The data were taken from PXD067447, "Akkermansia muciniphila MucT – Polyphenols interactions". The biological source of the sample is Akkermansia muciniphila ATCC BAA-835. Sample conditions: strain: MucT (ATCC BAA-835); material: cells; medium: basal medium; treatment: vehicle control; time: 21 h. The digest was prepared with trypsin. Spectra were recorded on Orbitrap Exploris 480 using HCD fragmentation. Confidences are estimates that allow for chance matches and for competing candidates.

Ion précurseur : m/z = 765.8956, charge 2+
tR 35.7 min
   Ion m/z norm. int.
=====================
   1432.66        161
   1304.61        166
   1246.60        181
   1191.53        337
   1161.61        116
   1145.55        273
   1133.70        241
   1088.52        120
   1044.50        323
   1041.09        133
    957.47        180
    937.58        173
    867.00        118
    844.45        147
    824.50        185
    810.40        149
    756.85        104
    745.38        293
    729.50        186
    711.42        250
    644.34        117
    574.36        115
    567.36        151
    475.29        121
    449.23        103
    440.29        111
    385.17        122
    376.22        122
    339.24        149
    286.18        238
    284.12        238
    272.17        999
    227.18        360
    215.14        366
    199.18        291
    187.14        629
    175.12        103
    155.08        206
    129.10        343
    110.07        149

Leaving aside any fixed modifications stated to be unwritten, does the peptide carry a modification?
The answer is no.

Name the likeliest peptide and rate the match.
LLICDEVTSGLDPR
Conf.: confident, 99%

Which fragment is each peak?
175.12 -> y1 | 199.18 -> a2 | 227.18 -> b2 | 272.17 -> y2 | 644.34 -> y6 | 745.38 -> y7 | 844.45 -> y8 | 1088.52 -> y10 | 1191.53 -> y11 | 1304.61 -> y12
Probably co-isolated: TLAYIKDLNEPVILHVVTQK [z=3] - 215.14 -> b2 | 286.18 -> b3 | 376.22 -> y3 | 475.29 -> y4 | 574.36 -> y5 | 711.42 -> y6 | 824.50 -> y7 | 937.58 -> y8 | 1133.70 -> y10 | 1161.61 -> b10